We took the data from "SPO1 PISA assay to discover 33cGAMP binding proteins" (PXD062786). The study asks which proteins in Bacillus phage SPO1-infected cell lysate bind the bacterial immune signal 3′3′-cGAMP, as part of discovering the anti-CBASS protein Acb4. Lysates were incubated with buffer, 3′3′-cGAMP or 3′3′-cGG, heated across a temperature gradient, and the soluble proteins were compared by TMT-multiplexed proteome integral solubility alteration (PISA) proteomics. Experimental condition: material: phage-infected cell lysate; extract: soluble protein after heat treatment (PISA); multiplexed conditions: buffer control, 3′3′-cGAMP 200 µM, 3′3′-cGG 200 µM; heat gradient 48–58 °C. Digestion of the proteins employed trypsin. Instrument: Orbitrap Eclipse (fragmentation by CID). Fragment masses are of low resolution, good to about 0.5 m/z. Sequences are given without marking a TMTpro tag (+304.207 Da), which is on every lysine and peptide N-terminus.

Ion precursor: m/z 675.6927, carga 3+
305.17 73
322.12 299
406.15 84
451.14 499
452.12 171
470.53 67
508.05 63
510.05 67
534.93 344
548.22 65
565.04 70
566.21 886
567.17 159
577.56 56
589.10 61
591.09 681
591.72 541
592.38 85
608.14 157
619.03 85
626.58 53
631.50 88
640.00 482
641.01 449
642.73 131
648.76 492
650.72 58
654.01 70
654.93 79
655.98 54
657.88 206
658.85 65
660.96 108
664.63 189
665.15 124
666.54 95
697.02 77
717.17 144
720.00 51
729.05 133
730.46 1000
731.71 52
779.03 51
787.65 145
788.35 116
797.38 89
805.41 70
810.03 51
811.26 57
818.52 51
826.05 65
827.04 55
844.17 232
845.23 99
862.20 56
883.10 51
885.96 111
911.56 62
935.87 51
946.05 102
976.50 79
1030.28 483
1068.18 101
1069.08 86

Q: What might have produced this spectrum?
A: FTGSIEEIDYDK [high]

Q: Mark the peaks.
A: y1 451.14, b7++ 534.93, y2-H2O 548.22, y2 566.21, y2 M+1 567.17, b8++ 591.09, y7++ 608.14, b9-H2O++ 640.00, b9++ 648.76, y8++ 664.63, b10++ 730.46, b11++ or y11++ 787.65, y4 844.17, y4 M+1 845.23